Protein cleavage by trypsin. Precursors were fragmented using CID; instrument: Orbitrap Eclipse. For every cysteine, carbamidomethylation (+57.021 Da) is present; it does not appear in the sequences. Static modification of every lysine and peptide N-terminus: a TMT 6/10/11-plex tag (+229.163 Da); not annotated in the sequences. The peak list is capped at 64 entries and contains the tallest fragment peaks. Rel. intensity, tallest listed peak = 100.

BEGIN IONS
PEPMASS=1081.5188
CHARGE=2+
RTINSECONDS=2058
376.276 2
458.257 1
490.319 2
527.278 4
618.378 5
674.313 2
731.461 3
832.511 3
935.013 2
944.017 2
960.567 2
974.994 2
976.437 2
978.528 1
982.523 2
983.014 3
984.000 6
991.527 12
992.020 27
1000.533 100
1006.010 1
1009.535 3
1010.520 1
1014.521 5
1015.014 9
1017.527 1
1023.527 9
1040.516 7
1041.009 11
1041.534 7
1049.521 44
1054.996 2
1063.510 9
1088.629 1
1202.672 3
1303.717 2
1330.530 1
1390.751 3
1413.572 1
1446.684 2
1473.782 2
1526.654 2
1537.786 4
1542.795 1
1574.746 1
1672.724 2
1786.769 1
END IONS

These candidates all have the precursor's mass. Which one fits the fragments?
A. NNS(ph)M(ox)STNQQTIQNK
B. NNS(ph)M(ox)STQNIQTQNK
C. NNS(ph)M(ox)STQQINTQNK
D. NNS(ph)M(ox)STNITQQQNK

A

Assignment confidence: 99%
Peak annotations:
  376.276 y1
  458.257 b2
  490.319 y2
  527.278 b3-98
  618.378 y3
  674.313 b4-98
  731.461 y4
  832.511 y5
  960.567 y6
  976.437 b7-98
  1049.521 precursor-64^2
  1088.629 y7
  1202.672 y8
  1303.717 y9
  1330.530 b9
  1390.751 y10
  1413.572 b10-18
  1446.684 b11-98
  1473.782 y11-64
  1526.654 b11-18
  1537.786 y11
  1574.746 b12-98
  1672.724 b12
  1786.769 b13